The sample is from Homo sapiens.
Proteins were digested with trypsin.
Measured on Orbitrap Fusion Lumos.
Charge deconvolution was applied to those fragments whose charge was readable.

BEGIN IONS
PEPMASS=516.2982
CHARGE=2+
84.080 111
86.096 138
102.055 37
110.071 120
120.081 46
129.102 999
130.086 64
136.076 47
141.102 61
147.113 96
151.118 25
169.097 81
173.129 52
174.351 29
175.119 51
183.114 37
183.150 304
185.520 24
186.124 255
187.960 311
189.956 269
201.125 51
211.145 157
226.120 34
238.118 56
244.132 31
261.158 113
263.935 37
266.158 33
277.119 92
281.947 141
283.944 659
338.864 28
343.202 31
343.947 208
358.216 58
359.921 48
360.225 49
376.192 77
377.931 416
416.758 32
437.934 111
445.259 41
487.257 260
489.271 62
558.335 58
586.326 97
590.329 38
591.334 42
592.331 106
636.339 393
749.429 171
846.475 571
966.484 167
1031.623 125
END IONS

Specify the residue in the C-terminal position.
K, that is, lysine.

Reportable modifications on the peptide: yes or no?
No, there is none to report.

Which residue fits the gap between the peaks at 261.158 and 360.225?
The observed gap, 99.067, agrees with the residue mass of valine (V), 99.068.

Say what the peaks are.
84.080 K-NH3 immonium, 86.096 L/I immonium, 102.055 E immonium, 120.081 F immonium, 129.102 y1-H2O, 130.086 y1-NH3, 147.113 y1, 169.097 b2-NH3, 186.124 b2, 244.132 y2-NH3, 261.158 y2, 343.202 y3-NH3, 358.216 int. PIF, 360.225 y3, 487.257 int. PIFE, 489.271 y4, 586.326 int. PIFEV, 636.339 y5, 749.429 y6, 846.475 y7

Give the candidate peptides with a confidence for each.
GKPIFEVNK, firm, 99%

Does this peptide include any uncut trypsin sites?
None were missed.

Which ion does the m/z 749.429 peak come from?
At m/z 749.429: y6, corresponding to the last 6 residues (IFEVNK), charge 1+.

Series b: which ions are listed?
b2.